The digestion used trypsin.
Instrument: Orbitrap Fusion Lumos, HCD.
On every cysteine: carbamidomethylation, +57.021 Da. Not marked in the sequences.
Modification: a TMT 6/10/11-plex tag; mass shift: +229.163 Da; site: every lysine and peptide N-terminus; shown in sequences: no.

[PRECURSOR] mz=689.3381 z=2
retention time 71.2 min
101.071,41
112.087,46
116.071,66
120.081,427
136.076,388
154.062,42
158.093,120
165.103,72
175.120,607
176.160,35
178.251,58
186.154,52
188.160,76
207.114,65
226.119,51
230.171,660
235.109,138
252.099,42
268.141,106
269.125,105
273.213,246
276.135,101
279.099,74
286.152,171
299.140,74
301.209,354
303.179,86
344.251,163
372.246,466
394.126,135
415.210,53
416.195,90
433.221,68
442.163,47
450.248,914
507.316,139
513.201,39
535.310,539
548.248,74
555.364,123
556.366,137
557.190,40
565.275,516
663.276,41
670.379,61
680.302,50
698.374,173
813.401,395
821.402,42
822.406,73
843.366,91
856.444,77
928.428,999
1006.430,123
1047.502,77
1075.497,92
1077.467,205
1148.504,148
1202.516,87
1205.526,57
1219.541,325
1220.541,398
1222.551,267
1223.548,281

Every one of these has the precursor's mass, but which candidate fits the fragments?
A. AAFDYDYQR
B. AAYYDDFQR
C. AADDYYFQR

B, sequence AAYYDDFQR. Counting the matched b and y ions gives 7 for A, 15 for B and 9 for C.

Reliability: 99%
Marked peaks:
immonium Q	101.07
immonium R-NH3	112.09
immonium F	120.08
immonium Y	136.08
y1-NH3	158.09
y1	175.12
int(AY-CO)	207.11
intact tag	230.17
int(AY)	235.11
a1	273.21
int(FQ)	276.14
int(YD)	279.10
y2-NH3	286.15
b1	301.21
y2	303.18
a2	344.25
b2	372.25
int(YDD)	394.13
y3-NH3	433.22
int(YYD)	442.16
y3	450.25
a3	507.32
int(AYYD)	513.20
b3	535.31
y4-NH3	548.25
int(YYDD)	557.19
y4	565.28
y5-NH3	663.28
a4	670.38
y5	680.30
b4	698.37
b5	813.40
y6	843.37
b6	928.43
y7	1006.43
a7	1047.50
b7	1075.50
y8	1077.47